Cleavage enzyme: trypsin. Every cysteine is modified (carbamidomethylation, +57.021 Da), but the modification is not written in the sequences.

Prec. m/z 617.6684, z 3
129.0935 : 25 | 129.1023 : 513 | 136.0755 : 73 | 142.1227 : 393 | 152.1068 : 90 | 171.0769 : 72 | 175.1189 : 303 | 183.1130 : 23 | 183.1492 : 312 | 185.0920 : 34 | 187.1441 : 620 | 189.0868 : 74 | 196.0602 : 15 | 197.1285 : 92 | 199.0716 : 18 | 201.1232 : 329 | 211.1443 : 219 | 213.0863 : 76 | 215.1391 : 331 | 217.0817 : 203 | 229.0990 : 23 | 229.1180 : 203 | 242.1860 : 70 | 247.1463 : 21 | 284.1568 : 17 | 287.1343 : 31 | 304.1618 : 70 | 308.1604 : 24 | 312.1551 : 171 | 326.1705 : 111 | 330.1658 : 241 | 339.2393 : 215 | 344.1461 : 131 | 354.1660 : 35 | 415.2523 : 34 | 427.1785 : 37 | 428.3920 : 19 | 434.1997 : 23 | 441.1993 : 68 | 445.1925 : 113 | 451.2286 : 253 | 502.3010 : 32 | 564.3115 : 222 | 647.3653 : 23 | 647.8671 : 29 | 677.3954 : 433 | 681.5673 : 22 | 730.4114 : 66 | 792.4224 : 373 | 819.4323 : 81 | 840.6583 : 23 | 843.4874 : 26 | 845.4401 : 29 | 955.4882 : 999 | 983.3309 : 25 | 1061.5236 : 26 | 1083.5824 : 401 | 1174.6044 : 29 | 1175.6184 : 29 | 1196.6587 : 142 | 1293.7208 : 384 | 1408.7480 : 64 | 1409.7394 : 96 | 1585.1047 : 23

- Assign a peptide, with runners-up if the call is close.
  ITDIDPLKYDLLFER (almost certain, 99%)

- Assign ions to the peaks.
  175.1189 [y1] | 304.1618 [y2] | 451.2286 [y3] | 564.3115 [y4] | 677.3954 [y5] | 792.4224 [y6] | 955.4882 [y7] | 1083.5824 [y8] | 1196.6587 [y9] | 1293.7208 [y10] | 647.3653 [y10^2] | 1408.7480 [y11] | 215.1391 [b2] | 330.1658 [b3] | 1174.6044 [b10] | 287.1343 [y2-NH3] | 434.1997 [y3-NH3] | 197.1285 [b2-H2O] | 312.1551 [b3-H2O] | 187.1441 [a2] | 183.1492 [int. PL-CO] | 185.0920 [int. DP-CO] | 189.0868 [int. TD-CO] | 199.0716 [int. TD-H2O] | 201.1232 [int. DI-CO] | 211.1443 [int. PL] | 213.0863 [int. DP] | 217.0817 [int. TD] | 229.1180 [int. DI] | 242.1860 [int. LK] | 326.1705 [int. IDP] | 339.2393 [int. PLK] | 344.1461 [int. DID] | 441.1993 [int. DIDP] | 445.1925 [int. TDID] | 502.3010 [int. PLKY] | 730.4114 [int. PLKYDL] | 136.0755 [imm Y] | 647.8671 [y10^2 M+1] | 1175.6184 [b10 M+1] | 1409.7394 [y11 M+1]

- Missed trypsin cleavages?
  1 missed: after K8.